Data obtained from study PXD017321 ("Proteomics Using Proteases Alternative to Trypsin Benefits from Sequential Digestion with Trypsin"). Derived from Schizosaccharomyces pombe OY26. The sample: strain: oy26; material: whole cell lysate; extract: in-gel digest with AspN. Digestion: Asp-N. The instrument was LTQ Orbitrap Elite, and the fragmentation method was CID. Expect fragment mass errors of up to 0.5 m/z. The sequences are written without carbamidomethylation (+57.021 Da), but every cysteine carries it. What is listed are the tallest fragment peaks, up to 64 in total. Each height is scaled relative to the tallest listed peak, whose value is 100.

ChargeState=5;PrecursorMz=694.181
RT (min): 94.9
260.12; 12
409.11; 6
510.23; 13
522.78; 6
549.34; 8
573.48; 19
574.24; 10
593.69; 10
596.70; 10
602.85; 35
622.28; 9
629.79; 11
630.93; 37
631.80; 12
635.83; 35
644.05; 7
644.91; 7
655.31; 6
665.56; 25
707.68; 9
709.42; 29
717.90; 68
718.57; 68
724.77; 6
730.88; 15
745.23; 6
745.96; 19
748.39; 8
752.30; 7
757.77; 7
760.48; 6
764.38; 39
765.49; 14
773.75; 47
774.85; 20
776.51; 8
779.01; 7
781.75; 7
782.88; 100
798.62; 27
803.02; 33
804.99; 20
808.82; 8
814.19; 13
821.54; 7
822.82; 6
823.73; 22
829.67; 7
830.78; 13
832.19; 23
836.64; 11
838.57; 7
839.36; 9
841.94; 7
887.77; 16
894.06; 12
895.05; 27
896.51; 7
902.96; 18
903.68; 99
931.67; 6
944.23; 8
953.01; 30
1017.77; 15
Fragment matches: 931.67 [y8], 573.48 [y10++ +TI], 630.93 [y11++ +D], 717.90 [y13++ +SS], 832.19 [y15++ +VE], 896.51 [y16++ +E], 838.57 [b15++], 902.96 [b16++ +E], 829.67 [b15-H2O++], 894.06 [b16-H2O++], 260.12 [y2 or b2], 635.83 [y17+++ or b17+++], 953.01 [y17++ or b17++]
Candidates:
1. MQIFVKTLTGKTITLEVESSDTIDNVKSKIQ, 90%
Chemical formula: C152H260N38O51S
Monoisotopic mass: 3465.8640 Da
Matched intensity: 23%
Backbone bonds with an ion: 6 of 30
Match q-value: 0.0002
Order not shown by the fragments: M1-L15, V17-E18, T22-I23, D24-Q31